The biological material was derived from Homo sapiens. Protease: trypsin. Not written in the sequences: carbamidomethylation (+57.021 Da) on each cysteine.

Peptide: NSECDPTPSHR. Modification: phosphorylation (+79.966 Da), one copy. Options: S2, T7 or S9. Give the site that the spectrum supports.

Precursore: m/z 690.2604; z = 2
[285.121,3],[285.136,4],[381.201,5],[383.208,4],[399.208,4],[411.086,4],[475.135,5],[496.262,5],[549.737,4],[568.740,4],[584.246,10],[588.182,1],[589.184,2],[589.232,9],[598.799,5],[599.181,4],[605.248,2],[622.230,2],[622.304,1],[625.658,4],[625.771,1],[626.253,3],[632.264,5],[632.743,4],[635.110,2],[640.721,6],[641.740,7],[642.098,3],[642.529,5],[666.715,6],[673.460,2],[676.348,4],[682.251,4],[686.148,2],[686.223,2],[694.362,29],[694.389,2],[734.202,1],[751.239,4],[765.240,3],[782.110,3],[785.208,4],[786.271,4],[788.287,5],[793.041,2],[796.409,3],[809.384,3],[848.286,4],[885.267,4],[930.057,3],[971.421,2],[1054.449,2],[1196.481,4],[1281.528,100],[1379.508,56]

S2, not T7, is consistent with b3 at 411.086, y9++ at 549.737 and y6 at 694.362. A modification at S2 accounts for y3 at 399.208, y4 at 496.262 and y6 at 694.362, whereas one at S9 does not. The location is S2: NS[Phospho]ECDPTPSHR.

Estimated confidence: almost certain, 99%
Assignments:
mz,ion
381.20,y3-H2O
399.21,y3
411.09,b3
496.26,y4
549.74,y9++
584.25,y10-H3PO4++
676.35,y6-H2O
686.15,b5
694.36,y6
786.27,b7-H3PO4
809.38,y7
1379.51,precursor